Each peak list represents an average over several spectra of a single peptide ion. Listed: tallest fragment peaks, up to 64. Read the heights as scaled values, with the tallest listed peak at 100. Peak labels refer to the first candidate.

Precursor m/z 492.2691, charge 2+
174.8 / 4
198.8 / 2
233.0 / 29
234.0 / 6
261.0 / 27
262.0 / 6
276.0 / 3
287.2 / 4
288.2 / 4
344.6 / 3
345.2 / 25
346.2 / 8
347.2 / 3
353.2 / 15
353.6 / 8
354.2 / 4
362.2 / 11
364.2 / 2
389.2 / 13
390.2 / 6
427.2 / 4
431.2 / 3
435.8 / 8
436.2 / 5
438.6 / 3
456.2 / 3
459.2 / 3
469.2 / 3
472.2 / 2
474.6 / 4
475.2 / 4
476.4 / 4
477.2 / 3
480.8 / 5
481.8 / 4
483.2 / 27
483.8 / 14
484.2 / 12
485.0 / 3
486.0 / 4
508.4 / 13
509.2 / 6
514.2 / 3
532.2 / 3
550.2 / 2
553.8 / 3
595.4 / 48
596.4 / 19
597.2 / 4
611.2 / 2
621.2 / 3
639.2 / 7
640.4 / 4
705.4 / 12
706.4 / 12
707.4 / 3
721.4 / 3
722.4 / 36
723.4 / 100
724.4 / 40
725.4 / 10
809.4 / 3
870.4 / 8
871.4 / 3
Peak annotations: 288.2 (y2 +IR) | 345.2 (y3 +G) | 508.4 (y4 +Y) | 595.4 (y5 +S) | 723.4 (y6 +Q) | 362.2 (y6(2+)) | 870.4 (y7 +F) | 261.0 (b2 +IF) | 389.2 (b3 +Q) | 639.2 (b5 +SY) | 809.4 (b7 +GI) | 705.4 (y6-H2O) | 706.4 (y6-NH3) | 353.2 (y6-H2O(2+)) | 459.2 (b4-NH3) | 621.2 (b5-H2O) | 233.0 (a2) | 483.2 (precursor-H2O(2+)) | 509.2 (y4 iso1) | 596.4 (y5 iso1) | 707.4 (y6-NH3 iso1) | 724.4 (y6 iso1) | 871.4 (y7 iso1)
Match: IFQSYGIR - 99%
Molecular formula: C46H70N12O12 | Intensity explained: 67% | Order taken from the database: none

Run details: The sample was obtained from Danio rerio. The fragmentation method was CID. Fragment tolerance: 0.5 m/z.